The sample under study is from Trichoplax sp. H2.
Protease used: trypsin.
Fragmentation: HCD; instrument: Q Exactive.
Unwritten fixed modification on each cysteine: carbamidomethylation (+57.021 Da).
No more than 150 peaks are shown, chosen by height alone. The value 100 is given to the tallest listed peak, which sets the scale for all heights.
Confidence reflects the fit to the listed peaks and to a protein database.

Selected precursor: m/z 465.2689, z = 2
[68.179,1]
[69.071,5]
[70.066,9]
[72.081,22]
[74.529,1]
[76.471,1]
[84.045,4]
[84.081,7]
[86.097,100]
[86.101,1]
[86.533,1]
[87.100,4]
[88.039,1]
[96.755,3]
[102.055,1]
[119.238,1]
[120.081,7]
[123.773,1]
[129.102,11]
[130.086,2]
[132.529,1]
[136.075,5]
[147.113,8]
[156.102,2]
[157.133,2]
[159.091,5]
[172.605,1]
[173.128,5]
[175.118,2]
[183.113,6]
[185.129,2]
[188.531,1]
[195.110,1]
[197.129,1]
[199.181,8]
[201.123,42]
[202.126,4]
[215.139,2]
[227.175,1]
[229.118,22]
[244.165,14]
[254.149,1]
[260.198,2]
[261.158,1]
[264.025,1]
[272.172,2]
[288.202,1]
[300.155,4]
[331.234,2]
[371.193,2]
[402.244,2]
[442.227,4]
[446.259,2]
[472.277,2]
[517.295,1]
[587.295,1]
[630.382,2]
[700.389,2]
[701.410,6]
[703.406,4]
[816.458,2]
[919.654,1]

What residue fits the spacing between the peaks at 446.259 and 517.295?
The residue mass of alanine (A) is 71.037, which matches the gap of 71.036.

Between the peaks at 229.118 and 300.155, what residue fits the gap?
The spacing of 71.037 matches alanine (A), whose residue mass is 71.037.

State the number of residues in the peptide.
It contains 9 residues.

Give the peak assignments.
86.10 immonium L/I
201.12 a2
229.12 b2
129.10 y1-H2O
147.11 y1
84.08 immonium K-NH3
701.41 y7
300.16 b3
87.10 immonium L/I iso1
202.13 a2 iso1
371.19 internal-DALA
130.09 y1-NH3
331.23 y3
446.26 y4
260.20 y2
157.13 internal-AL-CO
630.38 y6
185.13 internal-AL
517.30 y5
88.04 immonium D

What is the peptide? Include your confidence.
IDALADALK, probability 99%

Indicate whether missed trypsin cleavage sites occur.
No missed sites.

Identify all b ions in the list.
b2 and b3.

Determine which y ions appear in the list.
y1, y2, y3, y4, y5, y6 and y7.

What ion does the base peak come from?
Identity of m/z 86.097: immonium L/I - the immonium ion of leucine or isoleucine.